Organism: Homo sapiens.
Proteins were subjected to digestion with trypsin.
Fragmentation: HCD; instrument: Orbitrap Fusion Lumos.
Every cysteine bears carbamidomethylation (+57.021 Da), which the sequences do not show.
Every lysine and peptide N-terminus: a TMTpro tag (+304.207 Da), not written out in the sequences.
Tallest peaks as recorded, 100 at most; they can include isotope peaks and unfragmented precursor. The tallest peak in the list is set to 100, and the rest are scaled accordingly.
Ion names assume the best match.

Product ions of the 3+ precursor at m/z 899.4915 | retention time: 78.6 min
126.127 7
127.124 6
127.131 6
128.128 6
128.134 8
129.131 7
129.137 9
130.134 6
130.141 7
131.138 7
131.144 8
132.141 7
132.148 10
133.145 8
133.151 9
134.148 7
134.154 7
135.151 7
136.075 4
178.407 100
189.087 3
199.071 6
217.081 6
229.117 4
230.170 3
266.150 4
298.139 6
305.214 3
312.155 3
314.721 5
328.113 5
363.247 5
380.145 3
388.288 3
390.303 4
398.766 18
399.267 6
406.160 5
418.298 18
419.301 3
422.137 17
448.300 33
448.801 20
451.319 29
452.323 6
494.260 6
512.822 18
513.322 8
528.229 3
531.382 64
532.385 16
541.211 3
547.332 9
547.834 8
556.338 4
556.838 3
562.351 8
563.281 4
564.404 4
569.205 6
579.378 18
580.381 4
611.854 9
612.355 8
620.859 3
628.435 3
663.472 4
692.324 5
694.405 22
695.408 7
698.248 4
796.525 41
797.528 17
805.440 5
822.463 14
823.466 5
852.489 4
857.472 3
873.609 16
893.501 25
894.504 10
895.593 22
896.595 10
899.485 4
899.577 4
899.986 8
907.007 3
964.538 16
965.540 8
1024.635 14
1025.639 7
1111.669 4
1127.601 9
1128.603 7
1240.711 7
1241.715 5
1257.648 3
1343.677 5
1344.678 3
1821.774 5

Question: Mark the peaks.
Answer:
451.319 → y1
579.378 → y2
694.405 → y3
822.463 → y4
893.501 → y5
964.538 → y6
1127.601 → y7
1343.677 → y9
418.298 → b1
531.382 → b2
628.435 → b3
796.525 → b5
895.593 → b6
1024.635 → b7
1111.669 → b8
1240.711 → b9
562.351 → y2-NH3
805.440 → y4-NH3
390.303 → a1
189.087 → ES-CO internal
199.071 → ES-H2O internal
217.081 → ES internal
229.117 → VE internal
266.150 → PPA internal
380.145 → SEY internal
494.260 → PPAVE internal
136.075 → Imm-Y
305.214 → cleaved tag
126.127 → reporter
127.124 → reporter
127.131 → reporter
128.128 → reporter
128.134 → reporter
129.131 → reporter
129.137 → reporter
130.134 → reporter
130.141 → reporter
131.138 → reporter
131.144 → reporter
132.141 → reporter
132.148 → reporter
133.145 → reporter
133.151 → reporter
134.148 → reporter
134.154 → reporter
135.151 → reporter
419.301 → b1 isotope
452.323 → y1 isotope
532.385 → b2 isotope
580.381 → y2 isotope
695.408 → y3 isotope
797.528 → b5 isotope
823.466 → y4 isotope
894.504 → y5 isotope
896.595 → b6 isotope
965.540 → y6 isotope
1025.639 → b7 isotope
1128.603 → y7 isotope
1241.715 → b9 isotope
1344.678 → y9 isotope

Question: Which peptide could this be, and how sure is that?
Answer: ILPPAVESELSEYAAQDQK, 0.99

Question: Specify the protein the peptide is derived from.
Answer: CDK2-associated and cullin domain-containing protein 1 (CACUL1, Q86Y37), residues 312 to 330.

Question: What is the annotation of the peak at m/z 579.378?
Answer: Ion y2 is the peak at m/z 579.378: the last 2 residues (QK), charge 1+.